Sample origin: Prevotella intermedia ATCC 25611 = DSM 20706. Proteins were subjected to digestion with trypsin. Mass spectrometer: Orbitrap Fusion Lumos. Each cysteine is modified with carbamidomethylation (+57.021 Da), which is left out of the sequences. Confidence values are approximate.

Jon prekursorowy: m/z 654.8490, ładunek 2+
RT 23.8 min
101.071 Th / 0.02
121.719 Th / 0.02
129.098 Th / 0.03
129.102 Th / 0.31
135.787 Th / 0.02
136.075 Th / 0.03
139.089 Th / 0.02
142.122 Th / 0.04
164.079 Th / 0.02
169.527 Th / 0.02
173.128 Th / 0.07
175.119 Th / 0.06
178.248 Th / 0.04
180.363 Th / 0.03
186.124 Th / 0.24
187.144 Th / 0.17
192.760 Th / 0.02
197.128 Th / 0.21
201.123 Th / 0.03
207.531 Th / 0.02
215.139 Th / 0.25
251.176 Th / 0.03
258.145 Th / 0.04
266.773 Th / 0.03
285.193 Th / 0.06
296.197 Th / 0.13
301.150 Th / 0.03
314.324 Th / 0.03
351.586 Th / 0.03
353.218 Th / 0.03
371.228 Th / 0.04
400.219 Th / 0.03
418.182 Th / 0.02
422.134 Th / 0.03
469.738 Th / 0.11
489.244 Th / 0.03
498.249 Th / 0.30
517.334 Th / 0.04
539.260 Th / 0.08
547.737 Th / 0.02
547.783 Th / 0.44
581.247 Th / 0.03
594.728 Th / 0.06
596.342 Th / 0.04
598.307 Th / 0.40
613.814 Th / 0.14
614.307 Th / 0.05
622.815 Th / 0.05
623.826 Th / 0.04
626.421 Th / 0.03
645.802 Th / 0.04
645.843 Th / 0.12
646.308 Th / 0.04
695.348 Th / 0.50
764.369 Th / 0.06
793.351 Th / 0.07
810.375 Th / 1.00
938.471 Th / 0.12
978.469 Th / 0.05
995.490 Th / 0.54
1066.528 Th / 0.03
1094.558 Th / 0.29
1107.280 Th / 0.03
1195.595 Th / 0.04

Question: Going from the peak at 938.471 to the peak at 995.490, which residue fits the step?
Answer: Gap: 57.019 | Match: glycine (G) | Residue mass: 57.021

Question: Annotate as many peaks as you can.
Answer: 136.08 (imm(Y)), 173.13 (int(TV-CO)), 175.12 (y_1), 186.12 (int(GK)), 187.14 (a_2), 197.13 (b_2-H2O), 201.12 (int(TV)), 215.14 (b_2), 258.15 (int(TVG)), 285.19 (int(VGK)), 296.20 (b_3-H2O), 301.15 (int(GKN[Deamidated])), 353.22 (b_4-H2O), 371.23 (b_4), 400.22 (int(VGKN[Deamidated])), 469.74 (y_8++), 489.24 (y_9-H2O++), 498.25 (y_9++), 539.26 (y_4), 547.78 (y_10++), 596.34 (b_6-H2O), 598.31 (y_11++), 645.84 (p-H2O++), 695.35 (y_6), 793.35 (y_7-NH3), 810.38 (y_7), 938.47 (y_8), 978.47 (y_9-NH3), 995.49 (y_9), 1094.56 (y_10)

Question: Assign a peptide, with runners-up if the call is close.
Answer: ITVGKN[Deamidated]GVNSYR
Chance of being right: 99%

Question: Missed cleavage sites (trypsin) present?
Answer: Uncut after K5; total 1.

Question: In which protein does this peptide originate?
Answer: Hemin-binding protein (PIOMA14_I_1548, A0A0S3UKL2), residues 162 to 173; the same sequence is also encoded elsewhere (other genes: 4).